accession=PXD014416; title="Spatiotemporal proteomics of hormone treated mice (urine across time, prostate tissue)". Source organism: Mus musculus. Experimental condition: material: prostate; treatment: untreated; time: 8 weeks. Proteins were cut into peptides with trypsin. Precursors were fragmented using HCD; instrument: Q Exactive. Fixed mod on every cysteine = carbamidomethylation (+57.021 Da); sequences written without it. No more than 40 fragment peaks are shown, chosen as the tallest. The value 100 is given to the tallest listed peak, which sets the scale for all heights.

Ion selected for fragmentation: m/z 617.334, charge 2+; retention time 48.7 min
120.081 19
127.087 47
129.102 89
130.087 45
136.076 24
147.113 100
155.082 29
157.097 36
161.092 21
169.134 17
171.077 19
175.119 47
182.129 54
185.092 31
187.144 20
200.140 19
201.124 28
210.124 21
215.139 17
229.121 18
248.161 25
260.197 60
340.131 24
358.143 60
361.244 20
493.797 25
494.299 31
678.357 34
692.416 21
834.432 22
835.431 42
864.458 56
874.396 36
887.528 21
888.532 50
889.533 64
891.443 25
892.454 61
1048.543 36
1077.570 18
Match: GVGGVSVTSFPAR
Estimated probability: 0.90
Formula: C54H88N16O17
Calculated monoisotopic mass: 1232.6513 Da
Share of listed intensity explained: 21%
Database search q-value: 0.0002
Residues the ladder does not order: G1-V2, G3-V5, S6-V7, T8-A12
Marked peaks: 129.102 a2, 864.458 y8, 175.119 y1, 157.097 b2, 678.357 y6, 120.081 F immonium, 1077.570 y11